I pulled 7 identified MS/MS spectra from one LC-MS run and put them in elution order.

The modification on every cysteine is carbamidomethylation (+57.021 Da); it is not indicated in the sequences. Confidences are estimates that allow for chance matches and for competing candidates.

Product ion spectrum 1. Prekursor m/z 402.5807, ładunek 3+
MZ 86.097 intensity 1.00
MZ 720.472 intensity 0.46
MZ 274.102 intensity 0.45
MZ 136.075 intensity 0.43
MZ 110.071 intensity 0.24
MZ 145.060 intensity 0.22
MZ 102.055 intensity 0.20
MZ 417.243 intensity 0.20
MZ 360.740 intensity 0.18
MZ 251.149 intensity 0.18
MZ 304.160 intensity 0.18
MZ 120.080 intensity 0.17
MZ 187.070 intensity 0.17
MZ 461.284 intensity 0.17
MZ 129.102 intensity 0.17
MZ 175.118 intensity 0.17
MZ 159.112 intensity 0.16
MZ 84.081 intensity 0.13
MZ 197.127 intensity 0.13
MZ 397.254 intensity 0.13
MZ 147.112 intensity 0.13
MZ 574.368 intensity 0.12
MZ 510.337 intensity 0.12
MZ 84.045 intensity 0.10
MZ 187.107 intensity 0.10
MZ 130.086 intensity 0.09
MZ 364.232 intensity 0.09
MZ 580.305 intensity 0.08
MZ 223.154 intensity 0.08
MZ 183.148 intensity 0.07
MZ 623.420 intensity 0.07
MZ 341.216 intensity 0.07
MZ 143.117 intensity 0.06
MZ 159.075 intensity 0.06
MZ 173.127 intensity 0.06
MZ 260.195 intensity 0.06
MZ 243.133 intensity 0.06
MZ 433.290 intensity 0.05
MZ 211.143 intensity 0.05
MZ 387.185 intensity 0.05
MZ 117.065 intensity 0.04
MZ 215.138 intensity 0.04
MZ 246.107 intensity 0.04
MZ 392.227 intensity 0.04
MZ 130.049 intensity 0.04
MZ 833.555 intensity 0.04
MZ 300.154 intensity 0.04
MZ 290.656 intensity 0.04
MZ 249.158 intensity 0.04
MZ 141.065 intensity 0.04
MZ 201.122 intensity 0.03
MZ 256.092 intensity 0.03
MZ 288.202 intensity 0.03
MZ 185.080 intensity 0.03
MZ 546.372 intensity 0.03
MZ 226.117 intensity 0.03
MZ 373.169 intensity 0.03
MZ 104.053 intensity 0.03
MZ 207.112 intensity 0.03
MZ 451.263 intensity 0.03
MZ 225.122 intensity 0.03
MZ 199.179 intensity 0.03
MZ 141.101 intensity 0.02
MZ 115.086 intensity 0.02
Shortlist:
1. VSGELPLLHIK, confident, 99%
Modifications: none
Error: +1.9 ppm
From protein: Vacuolar protein sorting 13 homolog C (VPS13C, A0A671VVB0)
Residues whose order the peaks leave open: V1-S2, G3-E4
What each peak is: {"147.112": "y1", "260.195": "y2", "397.254": "y3", "510.337": "y4", "623.420": "y5", "720.472": "y6", "360.740": "y6(2+)", "833.555": "y7", "187.107": "b2", "373.169": "b4", "129.102": "y1-H2O", "130.086": "y1-NH3", "226.117": "b3-H2O", "159.112": "a2", "256.092": "int(SGE-H2O)", "274.102": "int(SGE)", "300.154": "int(GEL)", "364.232": "int(LLH)", "387.185": "int(SGEL)", "461.284": "int(PLLH)", "574.368": "int(PLLHI)", "84.045": "immonium E-H2O", "84.081": "immonium K-NH3", "86.097": "immonium L/I", "102.055": "immonium E", "110.071": "immonium H"}

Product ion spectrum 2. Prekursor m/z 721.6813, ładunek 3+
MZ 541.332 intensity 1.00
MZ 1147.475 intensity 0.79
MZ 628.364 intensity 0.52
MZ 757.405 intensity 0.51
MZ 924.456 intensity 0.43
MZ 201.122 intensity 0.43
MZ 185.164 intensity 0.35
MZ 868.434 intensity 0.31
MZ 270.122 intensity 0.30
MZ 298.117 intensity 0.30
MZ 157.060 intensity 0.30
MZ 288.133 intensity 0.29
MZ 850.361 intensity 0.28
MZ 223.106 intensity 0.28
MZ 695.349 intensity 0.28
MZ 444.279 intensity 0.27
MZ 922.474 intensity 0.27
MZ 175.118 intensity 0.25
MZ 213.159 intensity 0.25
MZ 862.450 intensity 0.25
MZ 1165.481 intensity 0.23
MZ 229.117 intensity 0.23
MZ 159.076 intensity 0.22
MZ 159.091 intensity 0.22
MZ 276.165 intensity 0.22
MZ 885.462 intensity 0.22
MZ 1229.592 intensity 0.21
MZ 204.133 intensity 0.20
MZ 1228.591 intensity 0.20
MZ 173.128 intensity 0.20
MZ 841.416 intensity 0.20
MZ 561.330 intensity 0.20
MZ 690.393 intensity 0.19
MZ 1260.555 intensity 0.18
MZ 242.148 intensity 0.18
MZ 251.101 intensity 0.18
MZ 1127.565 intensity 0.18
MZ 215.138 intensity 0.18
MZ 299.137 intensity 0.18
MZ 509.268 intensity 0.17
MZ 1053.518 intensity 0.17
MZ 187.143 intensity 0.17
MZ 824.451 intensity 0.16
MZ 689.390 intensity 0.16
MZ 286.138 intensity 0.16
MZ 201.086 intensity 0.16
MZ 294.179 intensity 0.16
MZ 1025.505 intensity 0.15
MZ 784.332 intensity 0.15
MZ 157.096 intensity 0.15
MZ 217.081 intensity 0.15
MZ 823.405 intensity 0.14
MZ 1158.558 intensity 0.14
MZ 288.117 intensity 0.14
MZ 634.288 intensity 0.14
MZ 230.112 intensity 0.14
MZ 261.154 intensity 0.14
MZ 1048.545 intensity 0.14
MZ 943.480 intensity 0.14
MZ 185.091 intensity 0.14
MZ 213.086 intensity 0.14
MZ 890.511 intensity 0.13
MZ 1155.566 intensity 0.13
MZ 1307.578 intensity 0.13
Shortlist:
1. EWSENRFTDLQESPPSLK, probable, 90%
Modifications: none
Error: -2.7 ppm
From protein: Caspase-8-like (LOC115573378, A0A671WWF6)
Residues whose order the peaks leave open: E1-W2, S3-D9, P15-K18
What each peak is: {"444.279": "y4", "541.332": "y5", "628.364": "y6", "757.405": "y7", "885.462": "y8", "924.456": "y16(2+)", "1165.481": "b9", "868.434": "y8-NH3", "298.117": "b2-H2O", "784.332": "b6-H2O", "1147.475": "b9-H2O", "1260.555": "b10-H2O", "288.133": "a2", "159.091": "immonium W"}

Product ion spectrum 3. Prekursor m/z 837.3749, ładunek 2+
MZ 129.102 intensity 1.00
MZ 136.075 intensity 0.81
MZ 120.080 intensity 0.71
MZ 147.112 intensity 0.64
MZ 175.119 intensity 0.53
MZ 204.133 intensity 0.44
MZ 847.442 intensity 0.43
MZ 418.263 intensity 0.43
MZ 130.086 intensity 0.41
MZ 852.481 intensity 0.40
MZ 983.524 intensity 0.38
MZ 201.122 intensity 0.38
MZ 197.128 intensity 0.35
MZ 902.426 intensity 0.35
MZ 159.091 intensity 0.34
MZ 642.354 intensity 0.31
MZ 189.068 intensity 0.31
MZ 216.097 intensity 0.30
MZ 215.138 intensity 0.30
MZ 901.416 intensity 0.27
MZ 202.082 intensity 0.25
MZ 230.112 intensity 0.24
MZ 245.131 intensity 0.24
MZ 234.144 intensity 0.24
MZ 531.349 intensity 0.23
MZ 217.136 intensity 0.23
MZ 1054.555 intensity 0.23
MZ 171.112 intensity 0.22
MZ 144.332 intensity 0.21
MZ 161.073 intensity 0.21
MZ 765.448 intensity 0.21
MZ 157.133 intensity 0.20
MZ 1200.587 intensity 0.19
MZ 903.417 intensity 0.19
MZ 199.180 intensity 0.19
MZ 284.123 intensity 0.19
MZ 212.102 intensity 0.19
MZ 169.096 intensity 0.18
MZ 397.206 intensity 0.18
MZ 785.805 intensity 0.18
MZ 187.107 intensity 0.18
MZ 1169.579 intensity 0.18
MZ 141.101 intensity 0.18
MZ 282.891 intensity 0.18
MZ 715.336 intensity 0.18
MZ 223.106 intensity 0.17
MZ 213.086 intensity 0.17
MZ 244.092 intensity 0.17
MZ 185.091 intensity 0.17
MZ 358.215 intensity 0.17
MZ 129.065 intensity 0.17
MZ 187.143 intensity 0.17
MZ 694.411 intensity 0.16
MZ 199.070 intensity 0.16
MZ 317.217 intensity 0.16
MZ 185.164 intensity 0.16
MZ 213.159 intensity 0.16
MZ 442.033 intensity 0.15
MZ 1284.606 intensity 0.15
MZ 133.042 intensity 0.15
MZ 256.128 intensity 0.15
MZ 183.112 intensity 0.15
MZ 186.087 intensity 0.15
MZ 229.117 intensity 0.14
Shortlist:
1. GMSNDDAMSAYITLGK, probable, 90%
Modifications: none
Error: -5.0 ppm
From protein: Acyl-CoA binding domain containing 7 (ACBD7, A0A671UQK5)
Residues whose order the peaks leave open: G1-M2, S3-N4
What each peak is: {"147.112": "y1", "204.133": "y2", "317.217": "y3", "418.263": "y4", "531.349": "y5", "694.411": "y6", "765.448": "y7", "852.481": "y8", "983.524": "y9", "1054.555": "y10", "1169.579": "y11", "1284.606": "y12", "189.068": "b2", "129.102": "y1-H2O", "130.086": "y1-NH3", "187.107": "y2-NH3", "161.073": "a2", "136.075": "immonium Y"}

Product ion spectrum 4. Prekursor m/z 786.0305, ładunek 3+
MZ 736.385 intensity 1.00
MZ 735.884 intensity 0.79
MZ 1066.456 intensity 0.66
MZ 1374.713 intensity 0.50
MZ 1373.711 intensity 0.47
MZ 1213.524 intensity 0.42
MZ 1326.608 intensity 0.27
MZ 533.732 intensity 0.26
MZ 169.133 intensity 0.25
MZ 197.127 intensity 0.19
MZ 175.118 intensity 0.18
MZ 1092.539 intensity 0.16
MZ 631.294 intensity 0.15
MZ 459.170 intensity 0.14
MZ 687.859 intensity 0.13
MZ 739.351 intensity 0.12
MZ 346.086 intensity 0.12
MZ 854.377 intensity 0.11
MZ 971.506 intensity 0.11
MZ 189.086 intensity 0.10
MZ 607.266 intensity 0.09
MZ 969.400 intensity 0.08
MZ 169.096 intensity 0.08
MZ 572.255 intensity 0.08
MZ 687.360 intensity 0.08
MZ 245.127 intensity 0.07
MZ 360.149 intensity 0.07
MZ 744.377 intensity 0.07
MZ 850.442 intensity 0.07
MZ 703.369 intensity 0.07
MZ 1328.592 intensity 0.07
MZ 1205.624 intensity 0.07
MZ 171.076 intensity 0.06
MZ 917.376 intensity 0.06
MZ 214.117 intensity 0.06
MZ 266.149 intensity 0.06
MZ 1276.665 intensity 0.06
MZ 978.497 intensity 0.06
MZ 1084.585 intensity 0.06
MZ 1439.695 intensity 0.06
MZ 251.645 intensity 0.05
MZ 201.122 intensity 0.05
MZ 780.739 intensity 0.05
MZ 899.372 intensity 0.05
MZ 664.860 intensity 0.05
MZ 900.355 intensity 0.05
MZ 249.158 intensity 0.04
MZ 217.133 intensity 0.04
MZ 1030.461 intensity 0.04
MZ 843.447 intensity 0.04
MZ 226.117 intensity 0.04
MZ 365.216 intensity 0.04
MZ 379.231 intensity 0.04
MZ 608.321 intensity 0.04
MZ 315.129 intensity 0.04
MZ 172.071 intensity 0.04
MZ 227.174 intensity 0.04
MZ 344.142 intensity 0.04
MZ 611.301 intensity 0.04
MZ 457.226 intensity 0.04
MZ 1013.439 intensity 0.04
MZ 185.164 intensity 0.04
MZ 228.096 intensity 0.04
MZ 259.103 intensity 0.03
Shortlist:
1. TSGNVDDDLIIFPDDCEFKR, confident, 99%
Modifications: only the fixed ones
Error: +0.3 ppm
From protein: ADRM1 26S proteasome ubiquitin receptor (ADRM1, A0A671Z1G5)
Residues whose order the peaks leave open: T1-S2, G3-N4, V5-L9, C16-K19
What each peak is: {"175.118": "y1", "739.351": "y5", "854.377": "y6", "969.400": "y7", "1066.456": "y8", "533.732": "y8(2+)", "1213.524": "y9", "607.266": "y9(2+)", "1326.608": "y10", "1439.695": "y11", "189.086": "b2", "360.149": "b4", "917.376": "b9", "1030.461": "b10", "217.133": "y3-NH3(2+)", "171.076": "b2-H2O", "228.096": "b3-H2O", "899.372": "b9-H2O", "900.355": "b9-NH3", "1013.439": "b10-NH3", "259.103": "int(SGN)", "344.142": "int(DDL)", "346.086": "int(DDD)", "457.226": "int(DDLI)", "459.170": "int(DDDL)"}
Probably co-isolated: VPPAINQFTQALDR/2 at m/z 785.43, with b2 197.127, b4 365.216, y6 703.369, y7 850.442, y8 978.497, y9 1092.539, y10 1205.624, y11 1276.665, y12 1373.711

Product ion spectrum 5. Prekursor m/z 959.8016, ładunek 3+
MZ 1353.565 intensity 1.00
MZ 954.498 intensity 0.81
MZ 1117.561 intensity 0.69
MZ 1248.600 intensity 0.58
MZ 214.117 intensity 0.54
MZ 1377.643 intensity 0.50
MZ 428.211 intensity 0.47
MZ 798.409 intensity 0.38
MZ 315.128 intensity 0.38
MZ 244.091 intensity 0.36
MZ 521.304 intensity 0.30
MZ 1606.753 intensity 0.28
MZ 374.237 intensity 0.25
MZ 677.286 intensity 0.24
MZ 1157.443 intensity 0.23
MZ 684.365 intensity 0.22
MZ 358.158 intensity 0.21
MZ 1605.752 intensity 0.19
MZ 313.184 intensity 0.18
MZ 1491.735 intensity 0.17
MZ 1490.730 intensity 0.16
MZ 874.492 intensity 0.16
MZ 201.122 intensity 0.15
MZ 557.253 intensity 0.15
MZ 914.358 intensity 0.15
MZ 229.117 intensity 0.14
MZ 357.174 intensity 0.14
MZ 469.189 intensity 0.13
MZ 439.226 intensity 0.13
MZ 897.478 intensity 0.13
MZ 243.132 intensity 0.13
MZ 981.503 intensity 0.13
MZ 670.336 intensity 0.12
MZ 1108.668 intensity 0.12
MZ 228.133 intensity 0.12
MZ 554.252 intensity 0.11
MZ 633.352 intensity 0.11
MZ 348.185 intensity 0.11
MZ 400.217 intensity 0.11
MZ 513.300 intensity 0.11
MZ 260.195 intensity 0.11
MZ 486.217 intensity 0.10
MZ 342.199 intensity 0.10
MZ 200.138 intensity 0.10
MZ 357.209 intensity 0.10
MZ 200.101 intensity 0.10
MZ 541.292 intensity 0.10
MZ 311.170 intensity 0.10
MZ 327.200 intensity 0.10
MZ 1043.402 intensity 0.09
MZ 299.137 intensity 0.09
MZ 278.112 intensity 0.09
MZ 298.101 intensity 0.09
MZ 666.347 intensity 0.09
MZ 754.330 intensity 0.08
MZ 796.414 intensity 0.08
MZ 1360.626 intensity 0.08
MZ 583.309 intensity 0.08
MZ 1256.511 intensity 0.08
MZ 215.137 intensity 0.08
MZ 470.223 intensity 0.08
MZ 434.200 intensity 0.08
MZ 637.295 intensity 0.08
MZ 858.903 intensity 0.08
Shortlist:
1. VNIPDSGILTINSSLPVNECAEDYTR, probable, 90%
Modifications: only the fixed ones
Error: -1.1 ppm
From protein: 6-phosphogluconolactonase (PGLS, A0A671XR35)
Residues whose order the peaks leave open: V1-N2, P4-I8, L9-L15, A21-E22, Y24-R26
What each peak is: {"439.226": "y3", "554.252": "y4", "754.330": "y6", "914.358": "y7", "1043.402": "y8", "1157.443": "y9", "1256.511": "y10", "1353.565": "y11", "677.286": "y11(2+)", "214.117": "b2", "327.200": "b3", "796.414": "b8", "311.170": "int(PVN)", "470.223": "int(PDSGI)"}

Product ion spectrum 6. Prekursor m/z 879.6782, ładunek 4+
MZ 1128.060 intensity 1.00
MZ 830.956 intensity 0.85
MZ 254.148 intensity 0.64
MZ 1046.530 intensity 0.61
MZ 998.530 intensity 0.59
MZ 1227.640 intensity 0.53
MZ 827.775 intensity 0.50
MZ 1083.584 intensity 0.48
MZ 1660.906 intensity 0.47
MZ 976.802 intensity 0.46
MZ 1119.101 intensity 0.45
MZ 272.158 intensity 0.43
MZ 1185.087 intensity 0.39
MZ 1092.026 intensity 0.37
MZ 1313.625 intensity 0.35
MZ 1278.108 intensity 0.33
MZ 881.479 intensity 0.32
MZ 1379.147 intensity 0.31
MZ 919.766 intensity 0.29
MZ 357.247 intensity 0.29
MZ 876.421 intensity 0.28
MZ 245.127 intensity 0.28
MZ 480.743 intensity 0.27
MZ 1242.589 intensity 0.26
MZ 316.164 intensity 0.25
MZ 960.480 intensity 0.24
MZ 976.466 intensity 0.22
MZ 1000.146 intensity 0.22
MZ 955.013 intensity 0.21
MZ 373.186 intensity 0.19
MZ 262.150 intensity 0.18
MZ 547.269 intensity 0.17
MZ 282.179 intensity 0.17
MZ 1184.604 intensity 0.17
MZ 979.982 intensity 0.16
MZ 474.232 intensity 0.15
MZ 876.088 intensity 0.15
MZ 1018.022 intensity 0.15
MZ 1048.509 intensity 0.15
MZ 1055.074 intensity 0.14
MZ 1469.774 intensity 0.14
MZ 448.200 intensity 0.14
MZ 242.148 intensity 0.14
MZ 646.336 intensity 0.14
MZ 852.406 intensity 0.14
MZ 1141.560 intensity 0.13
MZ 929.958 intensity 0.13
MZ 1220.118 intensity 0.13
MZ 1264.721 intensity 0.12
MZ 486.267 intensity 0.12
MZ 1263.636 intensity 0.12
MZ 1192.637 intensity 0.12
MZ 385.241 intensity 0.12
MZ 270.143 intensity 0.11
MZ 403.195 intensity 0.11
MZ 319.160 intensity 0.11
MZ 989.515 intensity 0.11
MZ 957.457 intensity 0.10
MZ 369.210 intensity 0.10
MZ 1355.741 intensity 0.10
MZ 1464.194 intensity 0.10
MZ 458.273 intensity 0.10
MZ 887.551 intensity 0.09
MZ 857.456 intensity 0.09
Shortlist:
1. VSLSMAGIMAADSVSHTLQVQQWDGEVRQESR, probable, 90%
Modifications: none
Error: -2.7 ppm
From protein: Ubiquitin carboxyl-terminal hydrolase (USP5, A0A671YHY2)
Residues whose order the peaks leave open: V1-M5, T17-Q22, W23-D24, G25-E30, S31-R32
What each peak is: {"262.150": "y2", "960.480": "y8", "480.743": "y8(2+)", "979.982": "y16(2+)", "1048.509": "y17(2+)", "1092.026": "y18(2+)", "1141.560": "y19(2+)", "1185.087": "y20(2+)", "1242.589": "y21(2+)", "1278.108": "y22(2+)", "852.406": "y22(3+)", "1313.625": "y23(2+)", "876.088": "y23(3+)", "1379.147": "y24(2+)", "919.766": "y24(3+)", "957.457": "y25(3+)", "1464.194": "y26(2+)", "976.466": "y26(3+)", "1000.146": "y27(3+)", "1128.060": "b22(2+)", "282.179": "b3-H2O", "369.210": "b4-H2O", "242.148": "int(AGI)", "373.186": "int(MAGI)", "403.195": "int(LSMA)", "876.421": "y23(3+) 13C", "976.802": "y26(3+) 13C"}

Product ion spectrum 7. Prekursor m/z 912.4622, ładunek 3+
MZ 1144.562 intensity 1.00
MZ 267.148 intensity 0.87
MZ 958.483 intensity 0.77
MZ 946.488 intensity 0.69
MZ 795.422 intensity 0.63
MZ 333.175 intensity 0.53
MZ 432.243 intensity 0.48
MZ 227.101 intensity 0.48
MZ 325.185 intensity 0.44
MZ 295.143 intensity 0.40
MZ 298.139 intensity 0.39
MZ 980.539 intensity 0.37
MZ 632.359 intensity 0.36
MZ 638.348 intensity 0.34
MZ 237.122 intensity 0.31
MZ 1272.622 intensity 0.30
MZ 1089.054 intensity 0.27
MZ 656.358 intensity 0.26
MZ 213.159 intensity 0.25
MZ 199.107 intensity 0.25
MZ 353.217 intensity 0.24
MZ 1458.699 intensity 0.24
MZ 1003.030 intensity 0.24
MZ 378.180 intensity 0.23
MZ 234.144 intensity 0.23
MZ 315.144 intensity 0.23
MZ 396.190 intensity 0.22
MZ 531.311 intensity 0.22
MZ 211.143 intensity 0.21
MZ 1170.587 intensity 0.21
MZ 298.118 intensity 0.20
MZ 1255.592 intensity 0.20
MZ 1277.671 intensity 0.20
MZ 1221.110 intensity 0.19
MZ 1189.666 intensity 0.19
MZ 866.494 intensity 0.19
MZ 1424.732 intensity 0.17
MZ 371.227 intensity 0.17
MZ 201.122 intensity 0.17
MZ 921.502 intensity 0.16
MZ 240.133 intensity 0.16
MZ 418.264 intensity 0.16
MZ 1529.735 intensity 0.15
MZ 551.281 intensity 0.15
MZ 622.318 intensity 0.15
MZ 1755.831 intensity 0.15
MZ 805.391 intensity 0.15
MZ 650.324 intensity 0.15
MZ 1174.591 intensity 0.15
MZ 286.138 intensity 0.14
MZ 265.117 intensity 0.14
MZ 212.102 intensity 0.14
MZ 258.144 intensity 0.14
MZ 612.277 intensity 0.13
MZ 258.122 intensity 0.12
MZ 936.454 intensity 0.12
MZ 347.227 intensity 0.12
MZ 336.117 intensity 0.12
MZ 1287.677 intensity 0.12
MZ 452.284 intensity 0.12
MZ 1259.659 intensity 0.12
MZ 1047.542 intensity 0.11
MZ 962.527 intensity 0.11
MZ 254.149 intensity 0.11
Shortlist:
1. FFTYGDLPLEQHLQQIEEEALSK, probable, 90%
Modifications: none
Error: +5.8 ppm
From protein: Presequence protease, mitochondrial (PITRM1, A0A671YWV9)
Residues whose order the peaks leave open: G5-D6, P8-Q11, Q14-I16, S22-K23
What each peak is: {"234.144": "y2", "347.227": "y3", "418.264": "y4", "805.391": "y7", "1174.591": "y10", "1287.677": "y11", "1424.732": "y12", "946.488": "y16(2+)", "1003.030": "y17(2+)", "1089.054": "y19(2+)", "1170.587": "y20(2+)", "1221.110": "y21(2+)", "295.143": "b2", "396.190": "b3", "201.122": "y4-NH3(2+)", "378.180": "b3-H2O", "267.148": "a2", "286.138": "int(GDL)", "336.117": "int(YGD)"}
Probably co-isolated: VLGTVGEPINPEAWQWYYTVVGEK/3 at m/z 912.46, with b2 213.159, y3 333.175, b4 371.227, y4 432.243, y5 531.311, y6 632.359, b7 656.358, y7 795.422, b9 866.494, y8 958.483, b10 980.539, y9 1144.562, y10 1272.622, b13 1277.671, y11 1458.699, y12 1529.735, y14 1755.831

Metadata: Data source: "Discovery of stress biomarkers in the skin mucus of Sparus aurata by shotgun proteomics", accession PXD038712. The sample was sourced from Sparus aurata. Recorded for this sample: material: skin mucus; treatment: hypoxia. The protease used was trypsin. Tandem mass spectra were obtained on Q Exactive.